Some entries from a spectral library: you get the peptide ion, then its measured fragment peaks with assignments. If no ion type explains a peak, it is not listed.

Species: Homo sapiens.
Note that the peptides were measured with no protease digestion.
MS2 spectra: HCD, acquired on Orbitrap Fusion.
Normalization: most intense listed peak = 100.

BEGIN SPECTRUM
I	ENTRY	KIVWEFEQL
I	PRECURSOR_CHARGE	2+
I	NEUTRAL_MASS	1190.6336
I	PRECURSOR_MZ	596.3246
#|M/Z|Intensity|ion
1|86.096|74|imm(L/I)
2|101.071|22|imm(Q)
3|102.055|25|imm(E)
4|120.080|94|imm(F)
5|132.102|20|y1
6|242.150|17|y2-18
7|243.134|22|y2-17
8|323.245|20|b3-18
9|341.254|82|b3
10|463.197|25|internal WEF
11|530.778|34|b8(2+)
12|592.240|26|internal WEFE
13|656.377|20|b5
14|803.444|19|b6
15|834.370|15|y6-17
16|851.393|100|y6
17|932.489|37|b7
18|1060.547|31|b8
END SPECTRUM
P(correct): 99%

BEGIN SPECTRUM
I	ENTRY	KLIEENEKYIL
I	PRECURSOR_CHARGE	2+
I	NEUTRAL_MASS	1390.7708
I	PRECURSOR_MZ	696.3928
#|M/Z|Intensity|ion
1|102.055|17|imm(E)
2|136.075|100|imm(Y)
3|224.176|20|b2-18
4|242.186|23|b2
5|245.186|31|y2
6|337.260|21|b3-18
7|355.271|32|b3
8|565.299|55|b9-18(2+)
9|574.304|82|b9(2+)
10|630.846|88|b10(2+)
11|856.440|72|b7
12|984.539|85|b8
13|1019.506|42|y8-18
14|1037.521|20|y8
15|1129.589|21|b9-18
16|1147.601|44|b9
17|1150.597|19|y9
END SPECTRUM
P(correct): 99%

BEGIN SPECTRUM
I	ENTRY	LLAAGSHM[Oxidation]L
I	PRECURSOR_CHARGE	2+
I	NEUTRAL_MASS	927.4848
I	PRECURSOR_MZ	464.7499
#|M/Z|Intensity|ion
1|86.096|100|imm(L/I)
2|110.071|19|imm(H)
3|115.086|2|internal AA-28
4|143.081|2|internal AA
5|157.133|6|internal LA-28
6|185.128|4|internal LA
7|197.103|2|internal SH-28
8|199.180|62|a2
9|215.139|2|y2-64
10|225.098|3|internal SH
11|227.175|45|b2
12|264.109|2|internal GSH-18
13|279.137|3|y2
14|282.120|4|internal GSH
15|285.102|2|internal HM[Oxidation]
16|298.213|11|b3
17|341.255|1|a4
18|351.665|4|y7(2+)
19|352.198|7|y3-64
20|353.157|3|internal AGSH
21|369.249|5|b4
22|408.205|3|y8(2+)
23|416.196|6|y3
24|429.155|2|internal GSHM[Oxidation]
25|455.744|3|p-18(2+)
26|496.251|4|y5-64
27|503.227|4|y4
28|560.249|19|y5
29|567.288|5|y6-64
30|631.286|22|y6
31|638.325|21|y7-64
32|684.312|3|y7-18
33|702.323|82|y7
34|751.407|3|y8-64
35|815.407|7|y8
END SPECTRUM
P(correct): 99%

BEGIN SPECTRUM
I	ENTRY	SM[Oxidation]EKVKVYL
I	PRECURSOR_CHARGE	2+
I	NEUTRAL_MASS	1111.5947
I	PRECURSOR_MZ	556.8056
#|M/Z|Intensity|ion
1|84.045|8|imm(E-18)
2|84.081|34|imm(K-17)
3|86.097|28|imm(L/I)
4|102.055|5|imm(E)
5|132.102|9|y1
6|136.077|100|imm(Y)
7|171.078|15|b2-64
8|235.077|18|b2
9|295.168|44|y2
10|300.120|7|b3-64
11|357.216|8|internal EKV
12|364.121|8|b3
13|400.723|6|b7-18(2+)
14|409.727|8|b7(2+)
15|491.263|22|b8(2+)
16|513.293|6|y8(2+)
17|522.330|5|y4
18|524.811|39|p-64(2+)
19|527.289|15|b5-64
20|573.274|6|b5-18
21|591.288|18|b5
22|621.400|9|y5
23|719.374|7|b6
24|749.498|7|y6
25|754.452|18|b7-64
26|790.454|5|a7
27|800.441|11|b7-18
28|818.453|26|b7
29|878.543|16|y7
END SPECTRUM
P(correct): 99%

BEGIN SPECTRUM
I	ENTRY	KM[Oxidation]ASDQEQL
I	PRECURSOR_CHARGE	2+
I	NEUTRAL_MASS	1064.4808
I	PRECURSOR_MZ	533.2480
#|M/Z|Intensity|ion
1|84.044|84|imm(E-18)
2|84.081|31|imm(K-17)
3|86.096|38|imm(L/I)
4|101.071|43|imm(Q)
5|102.055|41|imm(E)
6|132.102|33|y1
7|212.139|13|b2-64
8|219.080|7|internal M[Oxidation]A
9|240.098|20|internal QE-18
10|242.150|38|y2-18
11|243.134|41|y2-17
12|244.093|6|internal DQ
13|258.109|11|internal QE
14|260.161|25|y2
15|276.138|11|b2
16|283.176|5|b3-64
17|339.150|9|b6(2+)
18|347.175|13|b3
19|372.177|8|y3-17
20|394.666|4|b7-18(2+)
21|395.159|8|b7-17(2+)
22|403.672|30|b7(2+)
23|416.196|5|b4-18
24|434.207|12|b4
25|458.696|8|b8-18(2+)
26|459.189|11|b8-17(2+)
27|467.701|100|b8(2+)
28|485.236|13|b5-64
29|524.243|23|p-18(2+)
30|524.737|47|p-17(2+)
31|531.219|5|b5-18
32|549.235|44|b5
33|613.294|13|b6-64
34|659.280|9|b6-18
35|660.267|10|b6-17
36|677.292|63|b6
37|742.336|16|b7-64
38|788.324|6|b7-18
39|789.310|9|b7-17
40|806.335|73|b7
41|870.395|6|b8-64
42|934.393|29|b8
END SPECTRUM
P(correct): 99%

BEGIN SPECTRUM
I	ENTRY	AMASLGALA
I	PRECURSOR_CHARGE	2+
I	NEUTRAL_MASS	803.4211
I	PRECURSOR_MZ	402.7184
#|M/Z|Intensity|ion
1|86.096|100|imm(L/I)
2|90.055|28|y1
3|104.053|5|imm(M)
4|159.076|2|internal AS
5|171.113|4|internal LG
6|173.128|4|internal SL-28
7|175.090|18|a2
8|185.128|2|y2-18
9|201.123|3|internal SL
10|203.085|12|b2
11|203.139|15|y2
12|240.135|3|internal SLG-18
13|242.150|6|internal LGA
14|258.145|5|internal SLG
15|274.122|3|b3
16|329.182|3|internal ASLG
17|331.198|2|y4
18|343.144|2|b4-18
19|361.154|2|b4
20|513.250|9|b6-18
21|513.303|3|y6-18
22|531.260|5|b6
23|574.303|4|a7
24|584.287|16|b7-18
25|584.341|2|y7-18
26|602.297|24|b7
27|602.352|3|y7
28|687.386|2|a8
29|697.370|5|b8-18
30|715.381|5|b8
END SPECTRUM
P(correct): 99%